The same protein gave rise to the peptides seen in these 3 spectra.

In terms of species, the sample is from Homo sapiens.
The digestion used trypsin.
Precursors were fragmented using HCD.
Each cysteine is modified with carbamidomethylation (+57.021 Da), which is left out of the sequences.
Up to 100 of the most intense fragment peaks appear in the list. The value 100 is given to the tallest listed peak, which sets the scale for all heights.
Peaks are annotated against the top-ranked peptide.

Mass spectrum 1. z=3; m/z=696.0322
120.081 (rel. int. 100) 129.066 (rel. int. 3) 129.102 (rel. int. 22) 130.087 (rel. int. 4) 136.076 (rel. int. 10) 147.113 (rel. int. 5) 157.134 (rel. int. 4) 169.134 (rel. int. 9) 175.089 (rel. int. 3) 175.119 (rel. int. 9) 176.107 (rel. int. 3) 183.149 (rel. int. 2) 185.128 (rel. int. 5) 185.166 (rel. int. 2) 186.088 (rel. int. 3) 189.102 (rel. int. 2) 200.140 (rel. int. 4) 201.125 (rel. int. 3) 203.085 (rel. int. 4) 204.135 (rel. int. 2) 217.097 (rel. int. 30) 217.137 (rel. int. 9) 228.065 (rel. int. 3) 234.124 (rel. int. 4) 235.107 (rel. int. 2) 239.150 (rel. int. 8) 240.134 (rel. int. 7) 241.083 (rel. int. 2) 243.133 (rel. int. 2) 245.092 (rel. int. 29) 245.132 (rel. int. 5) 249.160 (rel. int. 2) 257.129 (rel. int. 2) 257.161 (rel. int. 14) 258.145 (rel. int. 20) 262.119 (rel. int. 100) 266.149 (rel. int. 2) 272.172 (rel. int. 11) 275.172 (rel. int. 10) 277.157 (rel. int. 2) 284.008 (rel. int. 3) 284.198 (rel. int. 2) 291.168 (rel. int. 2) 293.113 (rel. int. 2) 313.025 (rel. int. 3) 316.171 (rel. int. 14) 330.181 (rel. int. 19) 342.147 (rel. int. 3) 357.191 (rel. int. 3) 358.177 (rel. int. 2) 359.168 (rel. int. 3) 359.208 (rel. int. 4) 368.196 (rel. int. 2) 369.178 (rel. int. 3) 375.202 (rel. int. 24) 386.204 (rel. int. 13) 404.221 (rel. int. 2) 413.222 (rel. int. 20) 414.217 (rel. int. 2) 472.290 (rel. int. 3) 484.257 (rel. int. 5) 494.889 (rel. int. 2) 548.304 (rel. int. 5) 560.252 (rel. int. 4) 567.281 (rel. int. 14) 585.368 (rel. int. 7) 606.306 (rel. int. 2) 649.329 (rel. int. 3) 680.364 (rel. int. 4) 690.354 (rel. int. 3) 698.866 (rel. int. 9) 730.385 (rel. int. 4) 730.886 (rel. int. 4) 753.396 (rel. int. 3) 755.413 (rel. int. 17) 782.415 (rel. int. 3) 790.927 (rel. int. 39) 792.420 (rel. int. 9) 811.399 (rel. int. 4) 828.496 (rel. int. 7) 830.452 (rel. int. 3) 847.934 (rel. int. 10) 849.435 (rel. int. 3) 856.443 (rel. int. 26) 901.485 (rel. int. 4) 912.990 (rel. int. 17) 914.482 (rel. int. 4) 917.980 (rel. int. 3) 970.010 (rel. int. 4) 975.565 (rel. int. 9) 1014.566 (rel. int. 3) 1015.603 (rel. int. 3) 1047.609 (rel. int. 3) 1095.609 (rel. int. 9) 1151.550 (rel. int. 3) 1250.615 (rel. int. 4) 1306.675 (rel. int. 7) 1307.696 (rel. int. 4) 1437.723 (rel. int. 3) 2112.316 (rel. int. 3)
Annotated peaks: 147.113 is y1 +K; 275.172 is y2 +Q; 404.221 is y3 +E; 567.281 is y4 +Y; 680.364 is y5 +I; 811.399 is y6 +M; 1095.609 is y8 +RK; 548.304 is y8²⁺; 649.329 is y10²⁺ +SD; 698.866 is y11²⁺ +V; 755.413 is y12²⁺ +I; 790.927 is y13²⁺ +A; 856.443 is y14²⁺ +M; 912.990 is y15²⁺ +L; 970.010 is y16²⁺ +N; 262.119 is b2 +FN; 375.202 is b3 +L; 690.354 is b6 +MAI; 129.102 is y1-H2O; 130.087 is y1-NH3; 257.161 is y2-H2O; 258.145 is y2-NH3; 386.204 is y3-H2O; 782.415 is y13-NH3²⁺; 847.934 is y14-NH3²⁺; 245.092 is b2-NH3; 357.191 is b3-H2O; 358.177 is b3-NH3; 560.252 is b5-NH3; 234.124 is a2; 157.134 is int AI-CO; 175.089 is int MA-CO; 185.128 is int AI; 203.085 is int MA; 217.137 is int LM-CO; 245.132 is int LM; 249.160 is int IY-CO; 277.157 is int IY; 284.198 is int AIV; 293.113 is int YE; 316.171 is int LMA; 359.168 is int SDR; 120.081 is imm(F); 136.076 is imm(Y)
Suggested sequence: FNLMAIVSDRKMIYEQK (99%)

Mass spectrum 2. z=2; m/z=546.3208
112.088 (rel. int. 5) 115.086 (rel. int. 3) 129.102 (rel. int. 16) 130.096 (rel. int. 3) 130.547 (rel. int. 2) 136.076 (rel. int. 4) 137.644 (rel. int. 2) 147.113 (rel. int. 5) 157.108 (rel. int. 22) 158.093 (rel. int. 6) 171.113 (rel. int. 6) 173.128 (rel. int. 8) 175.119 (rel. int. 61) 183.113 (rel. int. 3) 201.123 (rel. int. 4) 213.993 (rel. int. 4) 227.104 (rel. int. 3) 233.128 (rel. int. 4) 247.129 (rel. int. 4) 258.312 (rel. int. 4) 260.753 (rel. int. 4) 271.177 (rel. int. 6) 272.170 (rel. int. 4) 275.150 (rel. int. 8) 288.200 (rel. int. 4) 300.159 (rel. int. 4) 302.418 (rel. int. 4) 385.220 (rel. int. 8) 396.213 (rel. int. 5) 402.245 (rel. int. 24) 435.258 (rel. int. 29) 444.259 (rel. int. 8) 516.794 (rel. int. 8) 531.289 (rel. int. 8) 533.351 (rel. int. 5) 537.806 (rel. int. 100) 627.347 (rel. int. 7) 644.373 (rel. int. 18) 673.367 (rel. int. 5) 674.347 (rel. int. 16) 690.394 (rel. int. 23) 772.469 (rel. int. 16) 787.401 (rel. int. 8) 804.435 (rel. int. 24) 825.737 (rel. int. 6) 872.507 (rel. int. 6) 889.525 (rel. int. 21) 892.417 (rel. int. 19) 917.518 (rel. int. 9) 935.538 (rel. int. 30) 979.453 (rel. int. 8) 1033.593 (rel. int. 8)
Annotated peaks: 175.119 is y1 +R; 288.200 is y2 +I; 402.245 is y3 +N; 531.289 is y4 +E; 644.373 is y5 +I; 772.469 is y6 +K; 935.538 is y7 +Y; 690.394 is b5; 804.435 is b6 +N; 917.518 is b7 +I; 157.108 is y1-H2O; 158.093 is y1-NH3; 271.177 is y2-NH3; 385.220 is y3-NH3; 627.347 is y5-NH3; 272.170 is b4-H2O²⁺; 673.367 is b5-NH3; 787.401 is b6-NH3; 889.525 is a7; 537.806 is prec-NH3²⁺; 112.088 is imm(R-NH3); 136.076 is imm(Y)
Suggested sequence: RYKIENIR (99%)

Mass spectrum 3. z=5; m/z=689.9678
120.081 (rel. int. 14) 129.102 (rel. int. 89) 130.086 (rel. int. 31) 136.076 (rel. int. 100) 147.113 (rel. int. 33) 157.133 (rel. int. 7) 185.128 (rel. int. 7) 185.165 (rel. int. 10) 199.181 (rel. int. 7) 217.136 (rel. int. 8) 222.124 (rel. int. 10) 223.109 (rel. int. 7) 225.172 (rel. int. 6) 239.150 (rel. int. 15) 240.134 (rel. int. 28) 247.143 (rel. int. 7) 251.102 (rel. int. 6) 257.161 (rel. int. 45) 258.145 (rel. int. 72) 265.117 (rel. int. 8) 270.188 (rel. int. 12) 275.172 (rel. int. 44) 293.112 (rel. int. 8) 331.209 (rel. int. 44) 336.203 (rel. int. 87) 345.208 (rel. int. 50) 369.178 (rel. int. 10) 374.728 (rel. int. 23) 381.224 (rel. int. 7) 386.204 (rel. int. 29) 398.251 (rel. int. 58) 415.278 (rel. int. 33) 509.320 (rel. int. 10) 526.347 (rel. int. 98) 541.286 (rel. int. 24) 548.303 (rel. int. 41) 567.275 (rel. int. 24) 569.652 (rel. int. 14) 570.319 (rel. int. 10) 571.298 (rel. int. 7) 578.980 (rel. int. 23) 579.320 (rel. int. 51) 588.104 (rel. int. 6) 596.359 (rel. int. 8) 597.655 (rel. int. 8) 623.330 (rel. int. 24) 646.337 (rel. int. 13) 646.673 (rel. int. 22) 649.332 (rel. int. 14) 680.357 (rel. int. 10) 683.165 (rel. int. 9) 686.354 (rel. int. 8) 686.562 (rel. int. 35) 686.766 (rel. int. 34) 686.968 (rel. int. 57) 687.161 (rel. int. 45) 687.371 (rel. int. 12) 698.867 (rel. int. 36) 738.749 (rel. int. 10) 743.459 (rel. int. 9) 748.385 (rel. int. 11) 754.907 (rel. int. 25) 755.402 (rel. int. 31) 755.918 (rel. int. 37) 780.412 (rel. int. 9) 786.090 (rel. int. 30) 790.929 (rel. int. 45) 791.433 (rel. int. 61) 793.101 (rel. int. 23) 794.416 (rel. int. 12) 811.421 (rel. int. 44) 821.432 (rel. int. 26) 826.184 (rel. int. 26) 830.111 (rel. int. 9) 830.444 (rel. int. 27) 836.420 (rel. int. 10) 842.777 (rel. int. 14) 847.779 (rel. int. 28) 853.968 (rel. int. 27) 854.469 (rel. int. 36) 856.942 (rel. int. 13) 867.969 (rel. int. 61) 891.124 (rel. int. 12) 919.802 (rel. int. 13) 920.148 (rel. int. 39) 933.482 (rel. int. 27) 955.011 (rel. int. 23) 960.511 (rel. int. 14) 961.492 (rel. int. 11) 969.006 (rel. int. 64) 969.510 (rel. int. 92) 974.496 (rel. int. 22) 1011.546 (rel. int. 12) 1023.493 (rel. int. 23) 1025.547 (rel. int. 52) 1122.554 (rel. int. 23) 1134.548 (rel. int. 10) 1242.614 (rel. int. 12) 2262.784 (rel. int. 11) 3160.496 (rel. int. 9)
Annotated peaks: 147.113 is y1 +K; 275.172 is y2 +Q; 567.275 is y4 +YE; 680.357 is y5 +I; 548.303 is y8²⁺ +RKM; 649.332 is y10²⁺ +SD; 698.867 is y11²⁺ +V; 755.402 is y12²⁺ +I; 790.929 is y13²⁺ +A; 571.298 is y14³⁺ +M; 847.779 is y21³⁺; 919.802 is y23³⁺ +SE; 270.188 is b2 +RI; 398.251 is b3 +Q; 526.347 is b4 +K; 345.208 is b5²⁺ +Y; 811.421 is b13²⁺; 541.286 is b13³⁺; 867.969 is b14²⁺ +L; 578.980 is b14³⁺; 933.482 is b15²⁺ +M; 969.006 is b16²⁺ +A; 646.337 is b16³⁺; 1025.547 is b17²⁺ +I; 960.511 is b24³⁺; 129.102 is y1-H2O; 130.086 is y1-NH3; 257.161 is y2-H2O; 258.145 is y2-NH3; 386.204 is y3-H2O; 961.492 is y16-NH3²⁺; 381.224 is b3-NH3; 509.320 is b4-NH3; 336.203 is b5-H2O²⁺; 686.354 is prec-H2O⁵⁺; 686.562 is prec-NH3⁵⁺; 157.133 is int AI-CO; 185.128 is int AI; 223.109 is int YS-CO; 251.102 is int YS; 265.117 is int YE-CO; 293.112 is int YE; 120.081 is imm(F); 136.076 is imm(Y); 646.673 is b16³⁺ 13C; 686.766 is prec-NH3⁵⁺ 13C; 686.968 is prec-NH3⁵⁺ 13C2; 791.433 is y13²⁺ 13C; 969.510 is b16²⁺ 13C
Suggested sequence: RIQKYSEGEIRFNLMAIVSDRKMIYEQK (99%)

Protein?
Ubiquitin carboxyl-terminal hydrolase isozyme L5 (UCHL5, Q9Y5K5).

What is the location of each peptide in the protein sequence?
RIQKYSEGEIRFNLMAIVSDRKMIYEQK (207-234), FNLMAIVSDRKMIYEQK (218-234), RYKIENIR (280-287).

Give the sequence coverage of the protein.
11%, that is 36 of 329 residues.